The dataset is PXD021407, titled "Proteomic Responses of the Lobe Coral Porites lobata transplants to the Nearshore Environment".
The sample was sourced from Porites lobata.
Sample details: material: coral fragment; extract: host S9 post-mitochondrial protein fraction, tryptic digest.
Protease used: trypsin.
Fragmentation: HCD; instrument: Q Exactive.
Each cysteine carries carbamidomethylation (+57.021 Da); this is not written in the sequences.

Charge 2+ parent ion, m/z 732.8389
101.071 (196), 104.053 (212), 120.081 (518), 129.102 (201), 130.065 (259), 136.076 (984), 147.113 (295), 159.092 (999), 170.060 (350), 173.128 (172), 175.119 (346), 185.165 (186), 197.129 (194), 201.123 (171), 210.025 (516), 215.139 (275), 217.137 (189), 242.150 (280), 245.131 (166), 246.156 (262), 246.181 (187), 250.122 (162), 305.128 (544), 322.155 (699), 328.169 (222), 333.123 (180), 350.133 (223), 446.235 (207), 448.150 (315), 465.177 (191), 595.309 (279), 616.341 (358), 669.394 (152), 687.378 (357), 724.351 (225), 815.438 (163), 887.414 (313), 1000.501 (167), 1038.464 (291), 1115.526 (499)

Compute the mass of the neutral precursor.
1463.663 Da, from (m/z − 1.00728) × 2.

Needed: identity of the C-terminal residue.
Residue: lysine (K).

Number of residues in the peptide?
The peptide has 11 residues.

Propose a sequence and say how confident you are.
WYDLYEGYEVK
P(correct): 99%
Competing matches: none close

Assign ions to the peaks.
  129.102 y1-H2O
  136.076 Y immonium
  147.113 y1
  159.092 W immonium
  246.181 y2
  322.155 a2
  350.133 internal YEG
  465.177 b3
  595.309 y5
  724.351 y6
  887.414 y7
  1000.501 y8
  1115.526 y9

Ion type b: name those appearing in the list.
b3.

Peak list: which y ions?
y1, y2, y5, y6, y7, y8 and y9.

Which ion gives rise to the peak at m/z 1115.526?
The signal at m/z 1115.526 corresponds to y9, namely the last 9 residues (DLYEGYEVK), charge 1+.